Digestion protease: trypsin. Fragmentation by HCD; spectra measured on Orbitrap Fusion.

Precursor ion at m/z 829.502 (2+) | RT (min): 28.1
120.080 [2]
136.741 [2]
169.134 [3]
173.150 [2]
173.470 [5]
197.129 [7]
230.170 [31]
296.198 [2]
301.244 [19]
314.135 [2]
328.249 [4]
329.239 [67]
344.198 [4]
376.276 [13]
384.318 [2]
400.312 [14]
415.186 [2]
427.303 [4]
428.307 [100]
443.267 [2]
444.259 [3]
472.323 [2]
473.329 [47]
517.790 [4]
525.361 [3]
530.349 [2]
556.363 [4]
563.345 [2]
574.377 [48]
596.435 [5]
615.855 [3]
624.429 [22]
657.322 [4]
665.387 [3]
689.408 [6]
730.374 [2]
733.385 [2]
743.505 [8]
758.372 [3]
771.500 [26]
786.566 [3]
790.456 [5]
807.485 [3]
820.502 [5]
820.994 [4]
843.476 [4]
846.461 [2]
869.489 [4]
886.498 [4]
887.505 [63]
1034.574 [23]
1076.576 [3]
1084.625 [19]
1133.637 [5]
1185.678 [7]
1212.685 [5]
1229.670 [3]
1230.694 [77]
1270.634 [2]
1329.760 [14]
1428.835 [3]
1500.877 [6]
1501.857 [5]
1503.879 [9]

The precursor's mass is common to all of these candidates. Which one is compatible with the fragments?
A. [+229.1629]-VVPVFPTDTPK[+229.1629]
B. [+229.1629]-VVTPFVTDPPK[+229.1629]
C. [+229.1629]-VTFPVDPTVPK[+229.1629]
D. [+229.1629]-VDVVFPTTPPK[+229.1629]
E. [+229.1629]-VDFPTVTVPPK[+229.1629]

A, [+229.1629]-VVPVFPTDTPK[+229.1629]. Matched b and y ions per candidate: 21 for A, 10 for B, 7 for C, 7 for D and 7 for E.

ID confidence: 0.99
Assigned peaks: 376.276: y1; 473.329: y2; 574.377: y3; 689.408: y4; 790.456: y5; 887.505: y6; 444.259: y6^2; 1034.574: y7; 517.790: y7^2; 1133.637: y8; 1230.694: y9; 615.855: y9^2; 1329.760: y10; 665.387: y10^2; 329.239: b1; 428.307: b2; 525.361: b3; 624.429: b4; 771.500: b5; 1084.625: b8; 1185.678: b9; 556.363: y3-18; 869.489: y6-18; 1212.685: y9-18; 301.244: a1; 400.312: a2; 596.435: a4; 743.505: a5; 820.502: prec-18^2; 820.994: prec-17^2; 169.134: VP-28 internal; 197.129: VP internal; 296.198: VPV internal; 314.135: PTD internal; 344.198: PVF internal; 415.186: PTDT internal; 443.267: VPVF internal; 657.322: PVFPTD internal; 120.080: imm(F); 230.170: intact tag